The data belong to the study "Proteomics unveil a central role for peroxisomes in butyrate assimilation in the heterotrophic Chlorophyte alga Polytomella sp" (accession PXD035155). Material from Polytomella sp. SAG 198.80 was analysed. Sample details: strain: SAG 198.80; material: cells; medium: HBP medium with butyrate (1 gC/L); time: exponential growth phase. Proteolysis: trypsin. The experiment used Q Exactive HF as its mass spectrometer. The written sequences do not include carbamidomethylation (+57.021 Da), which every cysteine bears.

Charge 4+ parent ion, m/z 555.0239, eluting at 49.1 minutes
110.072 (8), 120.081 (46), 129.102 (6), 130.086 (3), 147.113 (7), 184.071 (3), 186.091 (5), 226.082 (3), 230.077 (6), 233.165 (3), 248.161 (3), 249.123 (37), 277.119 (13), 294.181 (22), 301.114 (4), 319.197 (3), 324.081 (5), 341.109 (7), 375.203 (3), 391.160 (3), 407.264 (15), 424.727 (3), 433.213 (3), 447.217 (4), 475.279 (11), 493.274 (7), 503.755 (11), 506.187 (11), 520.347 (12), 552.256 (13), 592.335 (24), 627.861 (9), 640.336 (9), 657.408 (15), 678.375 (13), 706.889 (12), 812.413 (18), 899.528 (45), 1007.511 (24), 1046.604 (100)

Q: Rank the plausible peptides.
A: FENDANNGTAHFLEHLLFK [99%]

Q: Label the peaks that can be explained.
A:
Imm-H: 110.072
Imm-F: 120.081
y1-H2O: 129.102
y1-NH3: 130.086
y1: 147.113
int. ND: 230.077
a2: 249.123
b2: 277.119
y2: 294.181
int. NDA: 301.114
b3: 391.160
y3: 407.264
int. LEHL: 493.274
b4: 506.187
y4: 520.347
y9(2+): 592.335
y5: 657.408
y11(2+): 678.375
y12(2+): 706.889
y14-NH3(2+): 812.413
y7: 899.528
y8: 1046.604

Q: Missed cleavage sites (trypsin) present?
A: The peptide contains none.

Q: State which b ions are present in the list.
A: b2, b3 and b4.